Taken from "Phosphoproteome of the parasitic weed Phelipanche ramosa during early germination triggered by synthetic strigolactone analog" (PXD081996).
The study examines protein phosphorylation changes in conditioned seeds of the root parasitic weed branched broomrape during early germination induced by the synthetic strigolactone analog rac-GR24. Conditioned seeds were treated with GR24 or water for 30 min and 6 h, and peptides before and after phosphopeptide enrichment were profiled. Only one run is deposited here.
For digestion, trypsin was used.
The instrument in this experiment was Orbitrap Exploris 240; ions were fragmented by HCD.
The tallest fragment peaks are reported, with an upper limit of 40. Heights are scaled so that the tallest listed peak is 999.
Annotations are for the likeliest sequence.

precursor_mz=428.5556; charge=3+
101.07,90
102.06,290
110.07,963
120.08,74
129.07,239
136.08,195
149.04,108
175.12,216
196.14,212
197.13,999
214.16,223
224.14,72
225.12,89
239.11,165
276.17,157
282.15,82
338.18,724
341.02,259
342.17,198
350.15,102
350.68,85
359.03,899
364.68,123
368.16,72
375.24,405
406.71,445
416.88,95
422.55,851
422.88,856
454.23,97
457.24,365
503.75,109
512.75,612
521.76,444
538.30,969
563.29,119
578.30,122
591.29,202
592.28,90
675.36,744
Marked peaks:
y4 538.30
Imm-H 110.07
prec-NH3³⁺ 422.88
prec-H2O³⁺ 422.55
y5 675.36
y5²⁺ 338.18
y8-H2O²⁺ 512.75
y6²⁺ 406.71
y8²⁺ 521.76
y3 375.24
y7²⁺ 457.24
Imm-E 102.06
a2 214.16
y1 175.12
b5-H2O 591.29
Imm-Y 136.08
TH internal 239.11
y2 276.17
b6-H2O²⁺ 364.68
y9²⁺ 578.30
ETH-H2O internal 350.15
b4-H2O 454.23
a1 101.07
b2-NH3 225.12
b2-H2O 224.14
ETH internal 368.16
Interpretation: QIETHHYVTR [confident]
Modified residues: none; Chemical formula: C56H86N18O17; Precursor error: +2.4 ppm; Explained intensity: 73%; Cleavages seen: 9 of 9; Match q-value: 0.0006; Measured neutral mass: 1282.645 Da; Order not shown by the fragments: none